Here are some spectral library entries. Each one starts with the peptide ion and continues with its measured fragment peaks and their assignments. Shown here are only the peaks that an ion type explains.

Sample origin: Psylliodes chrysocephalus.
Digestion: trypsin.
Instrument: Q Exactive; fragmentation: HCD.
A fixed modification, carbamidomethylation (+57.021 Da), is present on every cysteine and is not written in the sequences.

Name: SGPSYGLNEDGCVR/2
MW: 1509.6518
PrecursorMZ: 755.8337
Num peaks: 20
136.076 17 immonium Y
157.097 9 internal PS-CO
167.082 10 internal PS-H2O
175.119 16 y1
185.092 14 internal PS
224.103 8 b3-H2O
242.113 8 b3
311.136 22 b4-H2O
329.146 11 b4
474.199 25 b5-H2O
491.240 29 y4
606.264 13 y5
674.802 8 y12-H2O^2
683.805 48 y12^2
735.312 14 y6
849.355 36 y7
962.437 19 y8
1019.457 100 y9
1182.516 34 y10
1269.562 20 y11
ID confidence: 99%

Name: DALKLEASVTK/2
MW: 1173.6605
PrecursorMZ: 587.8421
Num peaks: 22
84.045 12 immonium E-H2O
84.081 21 immonium K-NH3
86.097 100 immonium L/I
129.102 81 y1-H2O
130.086 14 y1-NH3
147.113 42 y1
159.077 11 a2
173.128 32 internal VT-CO
187.071 23 b2
201.123 27 internal VT
230.150 10 y2-H2O
242.186 13 internal LK
248.160 54 y2
300.154 17 b3
438.265 24 y8^2
494.806 10 y9^2
505.300 12 y5
579.329 13 precursor-NH3^2
634.342 15 y6
747.424 41 y7
828.447 9 b8
875.519 18 y8
ID confidence: 90%

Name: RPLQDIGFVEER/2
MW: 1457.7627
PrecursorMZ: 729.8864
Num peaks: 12
157.108 11 y1-H2O
175.119 44 y1
304.161 60 y2
610.330 36 b5
720.883 63 precursor-H2O^2
721.379 100 precursor-NH3^2
849.449 31 y7
927.507 7 b8
1026.583 7 b9
1155.616 34 b10
1284.659 16 b11
1302.660 14 y11
ID confidence: 99%

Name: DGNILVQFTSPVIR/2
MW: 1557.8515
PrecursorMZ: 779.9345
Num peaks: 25
120.081 8 immonium F
173.056 8 b2
175.119 16 y1
227.176 5 internal IL
228.134 7 internal NI
259.104 6 a3
269.088 8 b3-H2O
285.155 7 internal GNI
287.098 99 b3
341.219 5 internal NIL
372.188 34 a4
400.182 52 b4
484.324 19 y4
496.239 19 b5-NH3
513.266 25 b5
571.358 21 y5
595.308 9 b6-NH3
612.336 9 b6
672.404 35 y6
819.473 52 y7
929.523 7 y8-H2O
930.509 9 y8-NH3
947.530 100 y8
1046.599 88 y9
1159.684 65 y10
ID confidence: 99%